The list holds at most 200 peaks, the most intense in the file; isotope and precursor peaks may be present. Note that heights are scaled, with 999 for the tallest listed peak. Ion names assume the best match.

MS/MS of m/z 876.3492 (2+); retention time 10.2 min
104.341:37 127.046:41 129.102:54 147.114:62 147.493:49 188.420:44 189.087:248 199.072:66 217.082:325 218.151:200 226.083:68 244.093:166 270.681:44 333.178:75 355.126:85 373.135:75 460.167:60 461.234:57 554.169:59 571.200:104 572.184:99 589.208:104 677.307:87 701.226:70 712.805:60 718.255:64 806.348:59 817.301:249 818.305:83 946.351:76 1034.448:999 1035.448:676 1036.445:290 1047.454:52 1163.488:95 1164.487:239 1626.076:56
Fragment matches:
m/z 147.11: y1+ +K
m/z 218.15: y2+ +A
m/z 333.18: y3+ +N[Deamidated]
m/z 461.23: y4+ +Q
m/z 677.31: y6+ +TD
m/z 806.35: y7+ +E
m/z 1034.45: y9+ +PM
m/z 1163.49: y10+ +E
m/z 217.08: b2+ +SE
m/z 460.17: b4+ +EN
m/z 589.21: b5+ +E
m/z 718.26: b6+ +E
m/z 946.35: b8+ +PM
m/z 129.10: y1-H2O+
m/z 199.07: b2-H2O+
m/z 571.20: b5-H2O+
m/z 572.18: b5-NH3+
m/z 701.23: b6-NH3+
m/z 189.09: a2+
m/z 226.08: internal-EN-H2O
m/z 244.09: internal-EN
m/z 355.13: internal-EEN-H2O
m/z 373.14: internal-EEN
m/z 1035.45: y9+ iso1
m/z 1036.45: y9+ iso2
Best candidate: SEENEEPMETDQN[Deamidated]AK
Estimated probability: 98%
Mods: deamidation on N13 | Monoisotopic mass: 1750.6840 Da | Precursor mass error: -0.1 ppm | Bond coverage: 10 of 14 | Protein: Heat shock 70 kDa protein 4 (HSPA4, P34932) | Neutral mass: 1750.684 Da | Order not shown by the fragments: S1-E2, E3-N4, P7-M8, T10-D11

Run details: The analysed material came from Homo sapiens. Recorded for this sample: method: Q Exactive, LC-MS/MS. The enzyme used for digestion was trypsin. Fragmentation: HCD.